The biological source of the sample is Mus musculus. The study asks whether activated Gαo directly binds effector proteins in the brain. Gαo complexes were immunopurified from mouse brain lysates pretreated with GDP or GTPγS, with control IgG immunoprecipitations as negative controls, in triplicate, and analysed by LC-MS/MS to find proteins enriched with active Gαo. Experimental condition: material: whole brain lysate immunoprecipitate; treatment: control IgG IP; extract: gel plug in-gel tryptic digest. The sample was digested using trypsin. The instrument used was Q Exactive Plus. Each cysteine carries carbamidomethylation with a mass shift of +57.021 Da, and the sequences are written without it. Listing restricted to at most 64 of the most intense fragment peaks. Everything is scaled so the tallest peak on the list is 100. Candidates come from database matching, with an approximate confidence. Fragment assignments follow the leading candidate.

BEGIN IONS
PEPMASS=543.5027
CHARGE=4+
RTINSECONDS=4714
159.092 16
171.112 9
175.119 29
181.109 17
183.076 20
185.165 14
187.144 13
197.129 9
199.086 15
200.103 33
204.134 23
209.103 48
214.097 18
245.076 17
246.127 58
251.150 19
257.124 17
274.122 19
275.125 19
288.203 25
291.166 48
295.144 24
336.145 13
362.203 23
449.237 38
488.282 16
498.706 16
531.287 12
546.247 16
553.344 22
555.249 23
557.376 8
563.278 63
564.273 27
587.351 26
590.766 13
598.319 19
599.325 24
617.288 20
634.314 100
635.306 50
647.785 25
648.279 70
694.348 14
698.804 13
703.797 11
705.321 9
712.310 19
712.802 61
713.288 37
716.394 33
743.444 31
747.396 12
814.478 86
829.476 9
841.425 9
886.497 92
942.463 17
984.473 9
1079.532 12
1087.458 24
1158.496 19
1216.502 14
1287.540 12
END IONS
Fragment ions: 204.134 y2 +GK | 291.166 y3 +S | 362.203 y4 +A | 449.237 y5 +S | 563.278 y6 +N | 634.314 y7 +A | 747.396 y8 +I | 209.103 b2 +HA | 498.706 b8++ | 555.249 b9++ +L | 590.766 b10++ +A | 648.279 b11++ +D | 712.802 b12++ +E | 546.247 y6-NH3 | 617.288 y7-NH3 | 703.797 b12-H2O++ | 181.109 a2
Proposed peptides:
1) HAEQ[Deamidated]ERDELADEIANSASGK (confidence 90%)
Mods: deamidation on Q4; Share of listed intensity explained: 36%; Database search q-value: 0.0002; Species: Mus musculus